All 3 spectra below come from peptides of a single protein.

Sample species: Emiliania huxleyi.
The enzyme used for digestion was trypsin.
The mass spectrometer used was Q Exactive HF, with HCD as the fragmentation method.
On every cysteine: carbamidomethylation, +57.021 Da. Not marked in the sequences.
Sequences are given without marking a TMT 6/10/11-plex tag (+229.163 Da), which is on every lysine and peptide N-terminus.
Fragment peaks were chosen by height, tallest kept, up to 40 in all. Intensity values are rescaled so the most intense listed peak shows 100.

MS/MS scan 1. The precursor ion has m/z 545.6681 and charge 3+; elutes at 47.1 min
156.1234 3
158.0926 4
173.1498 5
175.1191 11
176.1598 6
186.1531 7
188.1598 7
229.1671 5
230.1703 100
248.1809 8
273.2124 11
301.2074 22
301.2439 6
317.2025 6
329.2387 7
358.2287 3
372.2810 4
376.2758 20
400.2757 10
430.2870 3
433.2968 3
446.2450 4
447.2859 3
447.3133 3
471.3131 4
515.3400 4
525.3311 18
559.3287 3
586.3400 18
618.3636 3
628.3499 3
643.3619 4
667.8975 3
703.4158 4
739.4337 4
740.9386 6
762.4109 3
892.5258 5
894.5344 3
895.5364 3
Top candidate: AVADGVCKK
Reliability: high, 99%
Runners-up: none in contention
Annotation:
156.1234 3 unknown
158.0926 4 unknown
173.1498 5 unknown
175.1191 11 unknown
176.1598 6 unknown
186.1531 7 unknown
188.1598 7 unknown
229.1671 5 unknown
230.1703 100 tag ion
248.1809 8 unknown
273.2124 11 a1
301.2074 22 b1
301.2439 6 unknown
317.2025 6 unknown
329.2387 7 unknown
358.2287 3 unknown
372.2810 4 a2
376.2758 20 y1
400.2757 10 b2
430.2870 3 unknown
433.2968 3 unknown
446.2450 4 unknown
447.2859 3 y3^2
447.3133 3 unknown
471.3131 4 b3
515.3400 4 unknown
525.3311 18 y5^2
559.3287 3 unknown
586.3400 18 b4
618.3636 3 y7^2
628.3499 3 unknown
643.3619 4 b5
667.8975 3 y8^2
703.4158 4 unknown
739.4337 4 unknown
740.9386 6 unknown
762.4109 3 unknown
892.5258 5 unknown
894.5344 3 unknown
895.5364 3 unknown

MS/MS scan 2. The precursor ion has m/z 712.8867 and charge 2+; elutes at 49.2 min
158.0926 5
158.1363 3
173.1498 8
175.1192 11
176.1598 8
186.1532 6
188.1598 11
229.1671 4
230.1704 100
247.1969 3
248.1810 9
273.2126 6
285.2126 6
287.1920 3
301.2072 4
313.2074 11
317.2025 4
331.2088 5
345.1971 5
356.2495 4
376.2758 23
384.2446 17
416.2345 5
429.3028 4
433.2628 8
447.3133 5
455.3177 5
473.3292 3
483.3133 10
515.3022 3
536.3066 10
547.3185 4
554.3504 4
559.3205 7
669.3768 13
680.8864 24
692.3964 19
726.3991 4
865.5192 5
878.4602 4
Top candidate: M[Oxidation]AVADGVCK
Reliability: high, 99%
Runners-up: none in contention
Annotation:
158.0926 5 unknown
158.1363 3 unknown
173.1498 8 unknown
175.1192 11 unknown
176.1598 8 unknown
186.1532 6 unknown
188.1598 11 unknown
229.1671 4 unknown
230.1704 100 tag ion
247.1969 3 unknown
248.1810 9 unknown
273.2126 6 unknown
285.2126 6 unknown
287.1920 3 unknown
301.2072 4 unknown
313.2074 11 unknown
317.2025 4 unknown
331.2088 5 unknown
345.1971 5 unknown
356.2495 4 unknown
376.2758 23 y1
384.2446 17 b2-CH4SO
416.2345 5 unknown
429.3028 4 unknown
433.2628 8 unknown
447.3133 5 unknown
455.3177 5 unknown
473.3292 3 unknown
483.3133 10 b3-CH4SO
515.3022 3 unknown
536.3066 10 y2
547.3185 4 unknown
554.3504 4 b4-CH4SO
559.3205 7 unknown
669.3768 13 b5-CH4SO
680.8864 24 parent-CH4SO^2
692.3964 19 y4
726.3991 4 b6-CH4SO
865.5192 5 unknown
878.4602 4 y6

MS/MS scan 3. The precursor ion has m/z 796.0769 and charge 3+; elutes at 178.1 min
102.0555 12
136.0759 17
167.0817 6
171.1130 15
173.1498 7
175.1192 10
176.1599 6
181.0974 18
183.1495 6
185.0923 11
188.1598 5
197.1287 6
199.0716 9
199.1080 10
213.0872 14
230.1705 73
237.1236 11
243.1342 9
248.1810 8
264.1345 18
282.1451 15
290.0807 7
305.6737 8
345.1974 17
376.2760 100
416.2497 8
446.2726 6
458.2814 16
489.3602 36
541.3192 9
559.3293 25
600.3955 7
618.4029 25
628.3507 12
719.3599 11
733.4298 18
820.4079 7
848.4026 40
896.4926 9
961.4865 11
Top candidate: DLTCELETPTTYDEIK
Reliability: high, 99%
Runners-up: none in contention
Annotation:
102.0555 12 imm E
136.0759 17 imm Y
167.0817 6 unknown
171.1130 15 internal-TP-CO
173.1498 7 unknown
175.1192 10 unknown
176.1599 6 unknown
181.0974 18 internal-TP-H2O
183.1495 6 unknown
185.0923 11 unknown
188.1598 5 unknown
197.1287 6 unknown
199.0716 9 unknown
199.1080 10 internal-TP
213.0872 14 unknown
230.1705 73 tag ion
237.1236 11 unknown
243.1342 9 internal-EL
248.1810 8 unknown
264.1345 18 unknown
282.1451 15 unknown
290.0807 7 internal-CE
305.6737 8 unknown
345.1974 17 b1
376.2760 100 y1
416.2497 8 unknown
446.2726 6 unknown
458.2814 16 b2
489.3602 36 y2
541.3192 9 b3-H2O
559.3293 25 b3
600.3955 7 y3-H2O
618.4029 25 y3
628.3507 12 unknown
719.3599 11 b4
733.4298 18 y4
820.4079 7 a5
848.4026 40 b5
896.4926 9 y5
961.4865 11 b6

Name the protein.
Glyceraldehyde 3-phosphate dehydrogenase NAD(P) binding domain-containing protein (EMIHUDRAFT_421124, R1F431).

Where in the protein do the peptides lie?
DLTCELETPTTYDEIK (238-253), MAVADGVCK (325-333), AVADGVCKK (326-334).

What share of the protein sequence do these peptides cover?
Of 339 residues, they cover 26 (8%).